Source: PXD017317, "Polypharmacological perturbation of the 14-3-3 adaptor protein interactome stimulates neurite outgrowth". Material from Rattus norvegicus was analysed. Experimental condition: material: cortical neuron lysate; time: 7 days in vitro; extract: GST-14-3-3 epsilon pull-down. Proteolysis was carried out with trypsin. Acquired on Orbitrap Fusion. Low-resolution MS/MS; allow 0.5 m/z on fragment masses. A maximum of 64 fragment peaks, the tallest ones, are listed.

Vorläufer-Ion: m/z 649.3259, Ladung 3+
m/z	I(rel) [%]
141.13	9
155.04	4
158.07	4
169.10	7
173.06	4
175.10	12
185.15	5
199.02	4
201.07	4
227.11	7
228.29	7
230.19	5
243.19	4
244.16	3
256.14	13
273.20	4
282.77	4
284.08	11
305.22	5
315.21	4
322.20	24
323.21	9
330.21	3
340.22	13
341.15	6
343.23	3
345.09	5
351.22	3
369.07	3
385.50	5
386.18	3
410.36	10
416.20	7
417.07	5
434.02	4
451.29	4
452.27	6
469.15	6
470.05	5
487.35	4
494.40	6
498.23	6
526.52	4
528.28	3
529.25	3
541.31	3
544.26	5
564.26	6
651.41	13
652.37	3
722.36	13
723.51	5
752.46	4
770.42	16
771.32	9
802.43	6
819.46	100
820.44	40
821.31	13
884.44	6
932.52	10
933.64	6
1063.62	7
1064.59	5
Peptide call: TQDAAGPELMLPASIEFR - very strong, 99%
Modified residues: none; Chemical formula: C85H136N22O28S; Calculated monoisotopic mass: 1944.9615 Da; Share of listed intensity explained: 59%; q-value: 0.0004; Precursor neutral mass: 1944.956 Da
Annotated peaks: 819.46 = y7; 820.44 = y7 iso1; 322.20 = y2; 770.42 = b8; 651.41 = y5; 722.36 = y6; 175.10 = y1; 932.52 = y8; 410.36 = y7++; 771.32 = b8 iso1; 1063.62 = y9; 416.20 = b4; 933.64 = y8 iso1; 802.43 = y7-NH3; 305.22 = y2-NH3; 1064.59 = y9 iso1; 544.26 = b6; 345.09 = b3; 230.19 = b2; 723.51 = y6 iso1; 158.07 = y1-NH3; 487.35 = b5; 451.29 = y3; 652.37 = y5 iso1